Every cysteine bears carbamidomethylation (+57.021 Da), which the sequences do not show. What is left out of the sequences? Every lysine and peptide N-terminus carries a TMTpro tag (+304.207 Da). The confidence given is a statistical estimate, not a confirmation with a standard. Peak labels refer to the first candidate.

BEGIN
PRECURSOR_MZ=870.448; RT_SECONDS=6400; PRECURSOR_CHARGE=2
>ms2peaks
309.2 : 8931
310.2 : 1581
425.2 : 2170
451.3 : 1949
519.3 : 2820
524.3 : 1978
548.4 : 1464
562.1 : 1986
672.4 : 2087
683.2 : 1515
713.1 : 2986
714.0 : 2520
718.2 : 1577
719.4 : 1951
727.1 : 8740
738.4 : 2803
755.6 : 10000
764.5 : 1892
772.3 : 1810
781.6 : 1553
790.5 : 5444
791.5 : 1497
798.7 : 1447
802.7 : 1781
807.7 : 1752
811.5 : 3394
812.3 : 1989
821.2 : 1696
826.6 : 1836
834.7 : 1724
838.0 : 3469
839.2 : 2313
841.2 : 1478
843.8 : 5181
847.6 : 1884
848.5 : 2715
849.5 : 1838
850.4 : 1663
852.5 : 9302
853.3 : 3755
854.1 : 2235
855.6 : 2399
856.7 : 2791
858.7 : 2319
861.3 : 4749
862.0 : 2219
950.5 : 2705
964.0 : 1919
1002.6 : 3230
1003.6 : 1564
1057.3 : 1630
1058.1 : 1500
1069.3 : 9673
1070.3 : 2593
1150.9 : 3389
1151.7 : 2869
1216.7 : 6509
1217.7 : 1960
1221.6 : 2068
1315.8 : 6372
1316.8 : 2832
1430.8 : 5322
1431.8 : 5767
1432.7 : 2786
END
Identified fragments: 425.2 -> y4; 524.3 -> y5 +V; 738.4 -> y7 +VD; 950.5 -> y9 +PD; 1221.6 -> y12 +ISA; 519.3 -> b2 +VD; 719.4 -> b4 +IS; 790.5 -> b5 +A; 1002.6 -> b7 +PD; 1216.7 -> b9 +VD; 1315.8 -> b10 +V; 727.1 -> b11^2+ +H; 755.6 -> b12^2+ +G; 861.3 -> precursor-H2O^2+; 791.5 -> b5 iso1; 1003.6 -> b7 iso1; 1217.7 -> b9 iso1; 1316.8 -> b10 iso1
Sequences that fit:
  VDISAPDVDVHGPD - 99%
Mods: only the fixed ones | Elemental formula: C69[13C]7H119N17[15N]2O27 | Calculated mass: 1738.8698 Da | Intensity explained: 35% | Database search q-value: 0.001 | From protein: Neuroblast differentiation-associated protein AHNAK (AHNAK, Q09666) | Protein's organism: Homo sapiens | Neutral mass: 1738.881 Da | Residues whose order the peaks leave open: V1-D2, I3-S4, P6-D7, V8-D9, P13-D14

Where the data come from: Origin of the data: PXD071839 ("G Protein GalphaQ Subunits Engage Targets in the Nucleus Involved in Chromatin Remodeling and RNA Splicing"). The sample material stems from Homo sapiens. Conditions of this sample: strain: HEK293A; material: cells; extract: streptavidin pulldown of biotinylated proteins; multiplexed conditions: Galphaq(Q209L)-TurboID, Galphaq(wild type)-TurboID, TurboID-CaaX control. The proteins were cleaved with trypsin. Peptides were fragmented with CID and the spectra were recorded on Orbitrap Fusion. MS2 resolution: low (0.5 m/z tolerance).